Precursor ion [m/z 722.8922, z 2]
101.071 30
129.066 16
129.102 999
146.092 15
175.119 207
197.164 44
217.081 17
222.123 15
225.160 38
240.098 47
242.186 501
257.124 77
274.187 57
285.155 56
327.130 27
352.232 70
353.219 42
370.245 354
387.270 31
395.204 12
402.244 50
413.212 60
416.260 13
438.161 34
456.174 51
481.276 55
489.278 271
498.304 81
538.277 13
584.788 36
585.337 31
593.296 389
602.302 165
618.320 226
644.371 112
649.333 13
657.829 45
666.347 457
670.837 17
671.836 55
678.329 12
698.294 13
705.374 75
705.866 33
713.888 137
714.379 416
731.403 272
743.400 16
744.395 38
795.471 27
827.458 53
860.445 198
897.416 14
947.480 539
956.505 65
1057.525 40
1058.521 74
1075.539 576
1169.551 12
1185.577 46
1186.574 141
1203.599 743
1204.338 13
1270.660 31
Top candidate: LKQQSELQ(+0.98)SQVR (prob. 99%)
Formula: C60H105N19O22
Theoretical neutral mass: 1443.7682 Da
Intensity explained: 77%
Source protein: LIM and SH3 domain protein 1 (LASP1, Q14847)
Precursor neutral mass: 1443.770 Da
Residues the ladder does not order: none
Fragment annotation: {"Q immonium": 101.071, "y1": 175.119, "internal-SE": 217.081, "b2-NH3": 225.160, "b2": 242.186, "internal-QQ": 257.124, "y2": 274.187, "b3-H2O": 352.232, "b3-NH3": 353.219, "b3": 370.245, "y3": 402.244, "b4-NH3": 481.276, "y4": 489.278, "b4": 498.304, "y9^2+": 538.277, "b5": 585.337, "y10-H2O^2+": 593.296, "y10^2+": 602.302, "y5": 618.320, "y11-NH3^2+": 657.829, "y11^2+": 666.347, "precursor-H2O^2+": 713.888, "b6": 714.379, "y6": 731.403, "b7": 827.458, "y7": 860.445, "y8": 947.480, "b8": 956.505, "y9-H2O": 1057.525, "y9-NH3": 1058.521, "y9": 1075.539, "y10-H2O": 1185.577, "y10-NH3": 1186.574, "y10": 1203.599, "b11": 1270.660}

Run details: Species: Homo sapiens. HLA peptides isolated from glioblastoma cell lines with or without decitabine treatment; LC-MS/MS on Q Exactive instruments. The sample: material: glioblastoma cell line cells. Fragmentation used: HCD.